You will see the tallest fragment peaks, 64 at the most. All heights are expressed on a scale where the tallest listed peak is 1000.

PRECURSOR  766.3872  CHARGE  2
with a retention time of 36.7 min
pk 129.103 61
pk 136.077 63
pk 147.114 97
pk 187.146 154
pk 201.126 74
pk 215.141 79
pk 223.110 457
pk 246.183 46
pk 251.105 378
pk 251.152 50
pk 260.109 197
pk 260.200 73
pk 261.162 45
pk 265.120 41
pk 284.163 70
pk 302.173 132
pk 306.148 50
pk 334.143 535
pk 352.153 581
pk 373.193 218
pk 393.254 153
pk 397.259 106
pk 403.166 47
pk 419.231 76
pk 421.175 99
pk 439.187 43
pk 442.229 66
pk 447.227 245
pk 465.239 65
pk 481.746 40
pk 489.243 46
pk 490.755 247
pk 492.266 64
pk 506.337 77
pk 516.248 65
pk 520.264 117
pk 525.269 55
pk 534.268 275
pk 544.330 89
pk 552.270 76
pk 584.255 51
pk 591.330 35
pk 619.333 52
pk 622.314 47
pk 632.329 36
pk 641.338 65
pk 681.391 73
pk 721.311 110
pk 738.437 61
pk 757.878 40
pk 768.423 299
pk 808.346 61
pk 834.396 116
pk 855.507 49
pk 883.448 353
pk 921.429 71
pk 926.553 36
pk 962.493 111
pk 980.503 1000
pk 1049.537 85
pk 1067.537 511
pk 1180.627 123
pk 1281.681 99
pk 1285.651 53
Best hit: SYTISPN(deam)SHFHIK
Certainty: 99%
Molecular formula: C70H102N18O21
Theoretical neutral mass: 1530.7467 Da
Error: +8.6 ppm
Cleavages seen: 11 of 12
From protein: Protocadherin beta-11 (PCDHB11, Q9Y5F2)
Position in protein: 169-181
Neutral mass: 1530.760 Da
Order not shown by the fragments: S1-Y2
Interpreted peaks:
pk 129.103 61 (y1-H2O)
pk 136.077 63 (Y immonium)
pk 147.114 97 (y1)
pk 187.146 154 (internal TI-CO)
pk 201.126 74 (internal IS)
pk 215.141 79 (internal TI)
pk 223.110 457 (a2)
pk 246.183 46 (unassigned)
pk 251.105 378 (b2)
pk 251.152 50 (internal HI)
pk 260.109 197 (unassigned)
pk 260.200 73 (y2)
pk 261.162 45 (unassigned)
pk 265.120 41 (internal YT)
pk 284.163 70 (internal TIS-H2O)
pk 302.173 132 (internal TIS)
pk 306.148 50 (unassigned)
pk 334.143 535 (b3-H2O)
pk 352.153 581 (b3)
pk 373.193 218 (unassigned)
pk 393.254 153 (unassigned)
pk 397.259 106 (y3)
pk 403.166 47 (unassigned)
pk 419.231 76 (unassigned)
pk 421.175 99 (unassigned)
pk 439.187 43 (unassigned)
pk 442.229 66 (y7++)
pk 447.227 245 (b4-H2O)
pk 465.239 65 (b4)
pk 481.746 40 (y8-H2O++)
pk 489.243 46 (unassigned)
pk 490.755 247 (y8++)
pk 492.266 64 (unassigned)
pk 506.337 77 (unassigned)
pk 516.248 65 (unassigned)
pk 520.264 117 (unassigned)
pk 525.269 55 (y9-H2O++)
pk 534.268 275 (y9++)
pk 544.330 89 (y4)
pk 552.270 76 (b5)
pk 584.255 51 (internal PN(deam)SHF)
pk 591.330 35 (unassigned)
pk 619.333 52 (unassigned)
pk 622.314 47 (unassigned)
pk 632.329 36 (y11-H2O++)
pk 641.338 65 (y11++)
pk 681.391 73 (y5)
pk 721.311 110 (internal PN(deam)SHFH)
pk 738.437 61 (unassigned)
pk 757.878 40 (prec-NH3++)
pk 768.423 299 (y6)
pk 808.346 61 (unassigned)
pk 834.396 116 (unassigned)
pk 855.507 49 (unassigned)
pk 883.448 353 (y7)
pk 921.429 71 (unassigned)
pk 926.553 36 (unassigned)
pk 962.493 111 (y8-H2O)
pk 980.503 1000 (y8)
pk 1049.537 85 (unassigned)
pk 1067.537 511 (y9)
pk 1180.627 123 (y10)
pk 1281.681 99 (y11)
pk 1285.651 53 (unassigned)

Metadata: The sample was obtained from Homo sapiens. Peptides were generated by digestion with trypsin. The fragments were produced by HCD.